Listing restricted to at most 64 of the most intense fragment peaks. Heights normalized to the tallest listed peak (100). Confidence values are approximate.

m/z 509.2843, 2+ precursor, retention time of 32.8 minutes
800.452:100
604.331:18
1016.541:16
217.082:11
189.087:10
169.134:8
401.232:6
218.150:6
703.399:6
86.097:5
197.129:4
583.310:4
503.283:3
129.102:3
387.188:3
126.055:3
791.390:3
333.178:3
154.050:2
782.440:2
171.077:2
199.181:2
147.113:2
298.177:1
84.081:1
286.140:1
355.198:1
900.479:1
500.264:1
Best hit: LLNDSTKQV (90%)
PTMs: none
Chemical formula: C43H76N12O16
Theoretical neutral mass: 1016.5502 Da
Precursor mass error: +3.8 ppm
Bond coverage: 2 of 8
Protein's organism: Homo sapiens
Neutral mass: 1016.554 Da
What each peak is:
- 84.081: Imm-K-NH3
- 86.097: Imm-L/I
- 199.181: a2+
- 387.188: y7-H2O++
- 791.390: y7+
- 900.479: b8+

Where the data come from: Sample species: Homo sapiens. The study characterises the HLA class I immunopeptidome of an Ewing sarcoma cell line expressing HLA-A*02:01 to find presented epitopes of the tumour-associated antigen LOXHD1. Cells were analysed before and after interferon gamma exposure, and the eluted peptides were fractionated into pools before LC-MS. Experimental condition: run type: fraction series; strain: SK-N-MC expressing HLA-A*02:01; material: cells; health: Ewing sarcoma; treatment: untreated; extract: HLA class I peptides (bb7.2 immunoprecipitation); fraction: 1. Digestion enzyme: none used. What were the spectra measured on? Orbitrap Fusion.